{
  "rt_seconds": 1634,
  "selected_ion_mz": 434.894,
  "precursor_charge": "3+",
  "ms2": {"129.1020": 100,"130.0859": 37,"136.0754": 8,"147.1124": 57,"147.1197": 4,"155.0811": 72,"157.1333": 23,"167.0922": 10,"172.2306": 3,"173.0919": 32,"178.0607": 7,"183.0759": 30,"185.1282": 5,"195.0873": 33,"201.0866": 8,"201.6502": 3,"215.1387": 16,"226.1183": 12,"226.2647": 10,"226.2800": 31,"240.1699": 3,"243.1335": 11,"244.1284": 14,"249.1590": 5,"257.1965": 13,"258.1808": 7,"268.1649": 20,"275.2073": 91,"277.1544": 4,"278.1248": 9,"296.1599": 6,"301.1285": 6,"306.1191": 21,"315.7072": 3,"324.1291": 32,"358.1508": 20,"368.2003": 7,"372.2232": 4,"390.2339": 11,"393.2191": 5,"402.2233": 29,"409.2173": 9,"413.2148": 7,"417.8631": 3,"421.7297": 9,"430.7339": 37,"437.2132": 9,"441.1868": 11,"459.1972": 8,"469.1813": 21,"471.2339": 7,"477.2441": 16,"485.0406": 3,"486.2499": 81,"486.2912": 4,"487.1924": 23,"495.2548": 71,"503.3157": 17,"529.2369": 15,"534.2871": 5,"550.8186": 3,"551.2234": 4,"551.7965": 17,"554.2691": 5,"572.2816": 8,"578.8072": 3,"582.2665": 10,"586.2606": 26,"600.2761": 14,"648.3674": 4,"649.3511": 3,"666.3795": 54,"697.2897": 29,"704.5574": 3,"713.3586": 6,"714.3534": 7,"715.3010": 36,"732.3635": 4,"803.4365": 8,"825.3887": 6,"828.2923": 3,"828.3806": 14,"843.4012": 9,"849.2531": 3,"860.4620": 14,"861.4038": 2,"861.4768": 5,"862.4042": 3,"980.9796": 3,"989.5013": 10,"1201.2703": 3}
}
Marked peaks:
147.1124	y1 +K
275.2073	y2 +K
390.2339	y3 +D
503.3157	y4 +I
666.3795	y5 +Y
803.4365	y6 +H
402.2233	y6(2+)
860.4620	y7 +G
430.7339	y7(2+)
989.5013	y8 +E
495.2548	y8(2+)
551.7965	y9(2+) +I
368.2003	y9(3+)
201.0866	b2 +EA
129.1020	y1-H2O
130.0859	y1-NH3
257.1965	y2-H2O
258.1808	y2-NH3
372.2232	y3-H2O
486.2912	y4-NH3
648.3674	y5-H2O
649.3511	y5-NH3
393.2191	y6-H2O(2+)
421.7297	y7-H2O(2+)
486.2499	y8-H2O(2+)
578.8072	y10-NH3(2+)
183.0759	b2-H2O
296.1599	b3-H2O
173.0919	a2
157.1333	AI-CO internal
167.0922	GH-CO internal
185.1282	AI internal
195.0873	GH internal
215.1387	IE-CO internal
243.1335	IE internal
244.1284	DK internal
249.1590	YI-CO internal
277.1544	YI internal
301.1285	HY internal
306.1191	EGH-H2O internal
324.1291	EGH internal
358.1508	GHY internal
437.2132	IEGH internal
471.2339	GHYI internal
487.1924	EGHY internal
529.2369	HYID internal
136.0754	imm(Y)
Best candidate: EAIEGHYIDKK
Confidence: 99%
Mods: none
Molecular formula: C58H91N15O19
Backbone bonds with an ion: 9 of 10
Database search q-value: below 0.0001
Protein match: Small ribosomal subunit protein uS17 N-terminal domain-containing protein (CHLRE_12g514500v5, A8JHC3)
Residues: 47-57
Observed mass: 1301.660 Da
Residues the ladder does not order: E1-A2

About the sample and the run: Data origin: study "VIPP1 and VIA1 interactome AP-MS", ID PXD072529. Organisms in this study: Synechocystis sp. PCC 6803 and Chlamydomonas reinhardtii. Conditions of this sample: extract: co-immunoprecipitation eluate, in-gel trypsin digest. Enzyme: trypsin. For these spectra the fragmentation method was HCD.